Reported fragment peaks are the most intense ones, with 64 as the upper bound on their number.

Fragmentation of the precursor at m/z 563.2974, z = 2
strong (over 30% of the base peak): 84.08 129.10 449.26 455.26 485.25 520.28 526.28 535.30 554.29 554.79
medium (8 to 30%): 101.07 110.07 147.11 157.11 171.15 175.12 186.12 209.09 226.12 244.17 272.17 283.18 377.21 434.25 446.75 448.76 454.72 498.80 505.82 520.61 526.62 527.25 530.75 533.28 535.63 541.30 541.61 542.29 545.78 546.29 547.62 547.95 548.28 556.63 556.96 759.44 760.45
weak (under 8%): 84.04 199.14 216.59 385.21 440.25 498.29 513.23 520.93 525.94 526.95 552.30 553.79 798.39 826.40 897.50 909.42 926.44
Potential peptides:
- TDNRPRNPR	90%
Mods: none; Elemental formula: C44H76N20O15; Calculated mass: 1124.5799 Da; Cleavages seen: 3 of 8; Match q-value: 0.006; From protein: Fragile X messenger ribonucleoprotein 1 (Fmr1, P35922); Location: 558-566; Taxon: Mus musculus
Fragment annotation: precursor-17(2+) = 554.79; precursor-18(2+) = 554.29; y7(2+) = 455.26; y7-17(2+) = 446.75; y2 = 272.17; y1 = 175.12; y1-18 = 157.11

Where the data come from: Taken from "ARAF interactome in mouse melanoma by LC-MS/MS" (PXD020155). The biological source of the sample is Mus musculus. The sample: strain: NRAS-mutated mouse melanoma cells; material: cultured melanoma cells; medium: HAM F-12 with 10% fetal bovine serum; extract: anti-ARAF immunoprecipitation, on-bead tryptic digest. The digest was prepared with trypsin. The fragmentation method was HCD, and the measurements were made on Q Exactive HF-X.